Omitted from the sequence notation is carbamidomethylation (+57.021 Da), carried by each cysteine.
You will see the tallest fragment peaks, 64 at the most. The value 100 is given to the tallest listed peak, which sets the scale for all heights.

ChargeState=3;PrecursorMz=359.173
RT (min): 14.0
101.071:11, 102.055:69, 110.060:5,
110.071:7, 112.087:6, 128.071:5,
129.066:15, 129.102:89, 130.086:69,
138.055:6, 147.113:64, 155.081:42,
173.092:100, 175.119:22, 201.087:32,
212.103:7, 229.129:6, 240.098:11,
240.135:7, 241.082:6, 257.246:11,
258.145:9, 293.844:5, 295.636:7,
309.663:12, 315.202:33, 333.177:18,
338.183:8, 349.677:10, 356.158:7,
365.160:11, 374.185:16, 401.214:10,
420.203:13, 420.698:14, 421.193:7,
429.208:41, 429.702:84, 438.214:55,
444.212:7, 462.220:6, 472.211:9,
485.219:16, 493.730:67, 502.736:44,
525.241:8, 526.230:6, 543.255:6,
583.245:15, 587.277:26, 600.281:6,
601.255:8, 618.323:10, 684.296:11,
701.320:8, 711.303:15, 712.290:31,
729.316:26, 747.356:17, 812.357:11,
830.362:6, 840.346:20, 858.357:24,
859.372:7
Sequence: AEQEREGEK - confident
PTMs: none; Monoisotopic mass: 1074.4942 Da; Matched intensity: 61%; Cleavages seen: 7 of 8; Taxon: Homo sapiens; Neutral mass: 1074.497 Da; Residues whose order the peaks leave open: G7-E8
Assigned peaks: 101.071: immonium Q, 102.055: immonium E, 112.087: immonium R-17, 129.102: y1-18, 130.086: y1-17, 147.113: y1, 173.092: a2, 201.087: b2, 258.145: y2-18, 309.663: y5^2, 333.177: y3, 374.185: y6^2, 429.208: y7-18^2, 429.702: y7-17^2, 438.214: y7^2, 444.212: y4-18, 462.220: y4, 493.730: y8-18^2, 502.736: y8^2, 543.255: internal-EQER, 618.323: y5, 747.356: y6

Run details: Source organism: Homo sapiens. Sample conditions: material: cell line; strain: KURAMOCHI. Digestion was done with trypsin. Fragment ions were generated by HCD.